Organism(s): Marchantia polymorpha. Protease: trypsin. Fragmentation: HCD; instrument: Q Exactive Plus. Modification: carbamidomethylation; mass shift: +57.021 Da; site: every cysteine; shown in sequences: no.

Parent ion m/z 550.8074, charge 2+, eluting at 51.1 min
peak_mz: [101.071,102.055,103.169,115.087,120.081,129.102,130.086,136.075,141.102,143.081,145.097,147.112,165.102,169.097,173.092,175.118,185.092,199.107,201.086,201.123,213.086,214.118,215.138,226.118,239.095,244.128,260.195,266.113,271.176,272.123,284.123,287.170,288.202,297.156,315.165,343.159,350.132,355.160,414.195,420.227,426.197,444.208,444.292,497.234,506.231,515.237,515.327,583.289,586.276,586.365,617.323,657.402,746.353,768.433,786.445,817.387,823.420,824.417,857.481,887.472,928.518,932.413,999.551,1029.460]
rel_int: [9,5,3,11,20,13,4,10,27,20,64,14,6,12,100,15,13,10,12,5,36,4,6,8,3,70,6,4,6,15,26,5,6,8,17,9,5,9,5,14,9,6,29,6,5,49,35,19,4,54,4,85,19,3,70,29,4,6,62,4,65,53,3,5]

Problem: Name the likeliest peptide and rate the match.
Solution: TAAAEAAAGVLR
Certainty: 99%

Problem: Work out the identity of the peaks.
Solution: 173.092 is b2, 657.402 is y7, 786.445 is y8, 244.128 is b3, 928.518 is y10, 145.097 is a2, 857.481 is y9, 586.365 is y6, 515.327 is y5, 444.292 is y4, 143.081 is internal-AA, 315.165 is b4, 272.123 is internal-AAE, 175.118 is y1, 201.086 is internal-AE, 115.087 is internal-AA-CO, 343.159 is internal-AAAE, 426.197 is b5-H2O, 226.118 is b3-H2O, 297.156 is b4-H2O, 497.234 is b6-H2O, 288.202 is y2, 271.176 is y2-NH3, 444.208 is b5, 102.055 is imm(E), 287.170 is a4, 214.118 is internal-AAA, 586.276 is b7, 999.551 is y11, 768.433 is y8-H2O
Probable co-eluting peptide: APDAYYCLK/2 at m/z 550.76, with 147.112 is y1, 169.097 is b2, 260.195 is y2, 284.123 is b3, 355.160 is b4, 420.227 is y3, 583.289 is y4, 746.353 is y5, 817.387 is y6, 932.413 is y7